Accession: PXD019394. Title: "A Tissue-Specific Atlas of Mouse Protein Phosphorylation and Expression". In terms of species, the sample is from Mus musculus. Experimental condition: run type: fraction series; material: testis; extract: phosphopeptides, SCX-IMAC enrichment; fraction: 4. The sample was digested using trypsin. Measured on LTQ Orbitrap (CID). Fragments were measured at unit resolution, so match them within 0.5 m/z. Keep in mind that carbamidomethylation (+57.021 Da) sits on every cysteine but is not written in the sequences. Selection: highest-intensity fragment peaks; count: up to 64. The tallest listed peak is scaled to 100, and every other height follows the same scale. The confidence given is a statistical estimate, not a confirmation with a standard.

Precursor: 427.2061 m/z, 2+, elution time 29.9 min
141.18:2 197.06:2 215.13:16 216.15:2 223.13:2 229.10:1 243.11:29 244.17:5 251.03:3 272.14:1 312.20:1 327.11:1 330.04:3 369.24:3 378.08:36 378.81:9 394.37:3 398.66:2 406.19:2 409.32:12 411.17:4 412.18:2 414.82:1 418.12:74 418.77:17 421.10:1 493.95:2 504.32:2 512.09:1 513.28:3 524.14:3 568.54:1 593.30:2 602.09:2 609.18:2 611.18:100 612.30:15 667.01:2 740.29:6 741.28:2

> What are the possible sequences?
LESLS[Phospho]PK, 0.98

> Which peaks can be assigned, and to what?
- y5, 611.18
- prec-H2O 2+, 418.12
- prec-H3PO4 2+, 378.08
- b2, 243.11
- a2, 215.13
- y5 isotope, 612.30
- y6, 740.29
- y2, 244.17
- y3, 411.17
- y5-H3PO4, 513.28
- b3, 330.04
- y4, 524.14
- y5-H2O, 593.30
- y6 isotope, 741.28

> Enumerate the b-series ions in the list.
b2 and b3.

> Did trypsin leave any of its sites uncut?
None were missed.

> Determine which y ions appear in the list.
y2, y3, y4, y5 and y6.